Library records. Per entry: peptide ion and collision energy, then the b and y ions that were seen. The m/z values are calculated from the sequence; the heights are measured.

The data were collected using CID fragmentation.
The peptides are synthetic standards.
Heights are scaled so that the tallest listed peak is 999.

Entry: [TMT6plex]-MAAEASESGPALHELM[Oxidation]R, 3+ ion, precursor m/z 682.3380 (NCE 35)
[703.36, 999] b_5+,
[564.28, 888] y_4+,
[701.34, 721] y_5+,
[563.79, 666] y_10++,
[632.33, 611] b_4+,
[919.44, 611] b_7+,
[671.82, 500] y_12++,
[520.27, 444] y_9++,
[741.37, 389] b_13++,
[805.89, 389] b_14++,
[790.40, 333] b_6+,
[1063.49, 333] b_9+,
[491.76, 278] y_8++,
[982.51, 278] y_8+,
[1006.47, 278] b_8+,
[351.17, 222] y_5++,
[503.28, 222] b_3+,
[814.42, 222] y_6+,
[435.24, 166] y_3+,
[707.34, 166] y_13++,
[807.38, 166] y_15++,
[862.43, 166] b_15++,
[1039.54, 166] y_9+,
[628.31, 111] y_11++,
[885.46, 111] y_7+,
[935.95, 111] b_16++,
[1126.57, 111] y_10+,
[361.21, 55] b_1+,
[407.72, 55] y_6++,
[432.25, 55] b_2+,
[1231.58, 55] b_11+,
[1344.67, 55] b_12+

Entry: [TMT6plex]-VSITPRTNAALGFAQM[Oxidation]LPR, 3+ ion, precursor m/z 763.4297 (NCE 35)
[879.00, 999] b_15++,
[980.53, 999] y_18++,
[630.40, 500] b_4+,
[705.92, 500] b_12++,
[727.46, 500] b_5+,
[814.97, 500] b_14++

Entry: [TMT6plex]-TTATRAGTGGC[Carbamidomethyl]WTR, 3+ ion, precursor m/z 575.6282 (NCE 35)
[561.27, 999] y_10++,
[775.88, 589] b_13++,
[725.36, 360] b_12++,
[632.32, 300] b_11++,
[736.32, 270] y_6+,
[380.73, 240] b_5++,
[697.83, 240] y_13++,
[503.30, 200] b_3+,
[552.30, 170] b_10++,
[965.43, 170] y_9+,
[604.35, 130] b_4+,
[679.30, 130] y_5+,
[894.39, 120] y_8+,
[175.12, 90] y_1+,
[523.79, 80] b_9++,
[647.31, 80] y_12++,
[462.25, 70] y_3+,
[622.28, 70] y_4+,
[837.37, 70] y_7+,
[432.27, 60] b_2+,
[495.28, 60] b_8++,
[331.22, 50] b_1+,
[416.25, 50] b_6++,
[611.79, 50] y_11++,
[276.17, 40] y_2+,
[311.64, 30] y_4++,
[368.66, 30] y_6++,
[419.19, 30] y_7++,
[444.76, 30] b_7++,
[760.45, 30] b_5+,
[447.70, 20] y_8++,
[483.22, 20] y_9++,
[340.15, 10] y_5++,
[1263.63, 10] b_11+

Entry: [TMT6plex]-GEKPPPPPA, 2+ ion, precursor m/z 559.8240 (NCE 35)
[544.33, 999] b_3+,
[466.77, 909] b_7++,
[515.30, 839] b_8++,
[575.32, 709] y_6+,
[381.21, 270] y_4+,
[478.27, 220] y_5+,
[284.16, 210] y_3+,
[835.49, 190] b_6+,
[418.25, 130] b_6++,
[641.38, 100] b_4+,
[738.43, 90] b_5+,
[187.11, 60] y_2+,
[369.72, 50] b_5++,
[416.23, 30] b_2+,
[321.19, 10] b_4++

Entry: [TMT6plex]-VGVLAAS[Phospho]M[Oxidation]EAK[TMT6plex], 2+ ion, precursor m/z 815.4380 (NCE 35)
[376.28, 999] y_1+,
[598.41, 989] b_4+,
[485.33, 889] b_3+,
[669.45, 889] b_5+,
[740.49, 859] b_6+,
[447.31, 679] y_2+,
[576.36, 659] y_3+,
[723.39, 609] y_4+,
[329.24, 360] b_1+,
[1301.64, 360] y_10+,
[1032.46, 350] y_7+,
[890.39, 280] y_5+,
[1254.60, 280] b_10+,
[386.26, 270] b_2+,
[1145.55, 230] y_8+,
[1183.56, 180] b_9+,
[573.28, 130] y_8++,
[961.43, 130] y_6+,
[1244.62, 70] y_9+,
[651.32, 60] y_10++,
[481.22, 10] y_6++,
[907.49, 10] b_7+,
[1054.52, 10] b_8+

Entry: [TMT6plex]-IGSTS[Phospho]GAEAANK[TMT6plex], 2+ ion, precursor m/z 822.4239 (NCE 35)
[889.49, 999] y_7+,
[755.35, 739] b_5+,
[632.39, 579] y_4+,
[376.28, 430] y_1+,
[761.44, 360] y_5+,
[561.36, 260] y_3+,
[1012.45, 260] b_8+,
[490.32, 230] y_2+,
[588.36, 230] b_4+,
[343.25, 220] b_1+,
[1268.57, 200] b_11+,
[883.41, 180] b_7+,
[1056.49, 180] y_8+,
[1301.59, 170] y_11+,
[487.31, 150] b_3+,
[416.74, 140] y_6++,
[1083.49, 140] b_9+,
[1154.53, 130] b_10+,
[400.28, 100] b_2+,
[651.30, 100] y_11++,
[832.47, 100] y_6+,
[622.79, 70] y_10++,
[1244.57, 50] y_10+,
[445.25, 30] y_7++,
[579.27, 30] y_9++,
[1157.54, 30] y_9+,
[528.75, 20] y_8++,
[812.38, 20] b_6+

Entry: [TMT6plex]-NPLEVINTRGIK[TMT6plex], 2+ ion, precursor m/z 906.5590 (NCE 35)
[1468.90, 999] y_11+,
[734.96, 549] y_11++,
[683.39, 480] b_4+,
[344.21, 440] b_1+,
[1129.73, 430] y_8+,
[782.46, 290] b_5+,
[1030.66, 260] y_7+,
[1258.77, 210] y_9+,
[376.28, 170] y_1+,
[917.57, 170] y_6+,
[546.38, 160] y_3+,
[1436.84, 140] b_11+,
[554.35, 120] b_3+,
[718.92, 120] b_11++,
[565.37, 100] y_8++,
[803.53, 100] y_5+,
[1266.74, 100] b_9+,
[895.55, 90] b_6+,
[1009.59, 80] b_7+,
[702.48, 60] y_4+,
[441.27, 50] b_2+,
[662.38, 50] b_10++,
[1371.85, 50] y_10+,
[633.87, 40] b_9++,
[1110.64, 30] b_8+,
[489.36, 20] y_2+,
[629.89, 20] y_9++,
[686.43, 10] y_10++

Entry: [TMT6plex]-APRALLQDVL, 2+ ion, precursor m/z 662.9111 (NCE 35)
[547.83, 999] b_8++,
[597.36, 350] b_9++,
[490.32, 50] b_7++,
[1024.61, 50] y_9+,
[301.21, 20] b_1+,
[426.29, 10] b_6++,
[851.57, 10] b_6+,
[979.62, 10] b_7+